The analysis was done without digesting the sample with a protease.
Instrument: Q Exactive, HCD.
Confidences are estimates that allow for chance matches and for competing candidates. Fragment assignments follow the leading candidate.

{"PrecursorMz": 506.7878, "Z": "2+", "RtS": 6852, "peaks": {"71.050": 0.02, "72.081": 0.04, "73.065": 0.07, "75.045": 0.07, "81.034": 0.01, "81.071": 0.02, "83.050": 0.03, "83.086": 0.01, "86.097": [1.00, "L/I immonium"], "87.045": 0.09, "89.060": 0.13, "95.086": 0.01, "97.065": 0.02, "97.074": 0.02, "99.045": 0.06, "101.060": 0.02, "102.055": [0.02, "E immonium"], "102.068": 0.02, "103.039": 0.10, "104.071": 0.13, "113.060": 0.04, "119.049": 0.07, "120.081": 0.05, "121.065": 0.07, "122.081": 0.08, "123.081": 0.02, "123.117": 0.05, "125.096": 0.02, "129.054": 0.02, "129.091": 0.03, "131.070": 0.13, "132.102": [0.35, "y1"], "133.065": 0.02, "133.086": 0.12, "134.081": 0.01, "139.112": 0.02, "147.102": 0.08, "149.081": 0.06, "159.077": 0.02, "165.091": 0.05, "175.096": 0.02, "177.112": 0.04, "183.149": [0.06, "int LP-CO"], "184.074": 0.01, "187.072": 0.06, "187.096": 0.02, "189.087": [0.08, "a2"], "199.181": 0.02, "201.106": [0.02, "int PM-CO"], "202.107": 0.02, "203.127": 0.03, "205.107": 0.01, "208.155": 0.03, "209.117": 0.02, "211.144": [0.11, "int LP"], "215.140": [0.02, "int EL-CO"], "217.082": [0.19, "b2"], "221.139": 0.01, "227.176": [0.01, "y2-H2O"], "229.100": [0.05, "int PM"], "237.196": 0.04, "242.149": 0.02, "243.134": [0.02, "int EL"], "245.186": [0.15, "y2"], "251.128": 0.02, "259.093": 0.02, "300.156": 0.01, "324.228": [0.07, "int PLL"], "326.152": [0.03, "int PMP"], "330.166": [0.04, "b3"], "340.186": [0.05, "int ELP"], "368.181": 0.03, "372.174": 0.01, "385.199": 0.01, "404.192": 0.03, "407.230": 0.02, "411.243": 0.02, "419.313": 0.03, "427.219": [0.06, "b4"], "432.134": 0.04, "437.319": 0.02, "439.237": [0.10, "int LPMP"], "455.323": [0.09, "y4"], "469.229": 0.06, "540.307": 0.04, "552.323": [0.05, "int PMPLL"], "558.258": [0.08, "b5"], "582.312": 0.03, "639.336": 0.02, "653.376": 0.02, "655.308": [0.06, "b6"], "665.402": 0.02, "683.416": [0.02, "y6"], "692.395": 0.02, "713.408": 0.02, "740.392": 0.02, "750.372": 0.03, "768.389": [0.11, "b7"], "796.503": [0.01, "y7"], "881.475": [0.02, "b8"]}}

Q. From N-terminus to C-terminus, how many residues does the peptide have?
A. A total of 9 residues.

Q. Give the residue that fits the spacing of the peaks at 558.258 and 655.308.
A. They sit 97.050 apart, and that matches proline (P) (residue mass 97.053).

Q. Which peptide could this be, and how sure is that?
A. SELPMPLLI (prob. 90%)

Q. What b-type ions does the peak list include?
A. b2, b3, b4, b5, b6, b7 and b8.

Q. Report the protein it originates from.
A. UDP-N-acetylglucosamine--dolichyl-phosphate N-acetylglucosaminephosphotransferase (DPAGT1, Q9H3H5), residues 5 to 13.

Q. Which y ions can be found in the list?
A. y1, y2, y4, y6 and y7.

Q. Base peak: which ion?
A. At m/z 86.097 the ion is L/I immonium, which denotes the immonium ion of leucine or isoleucine.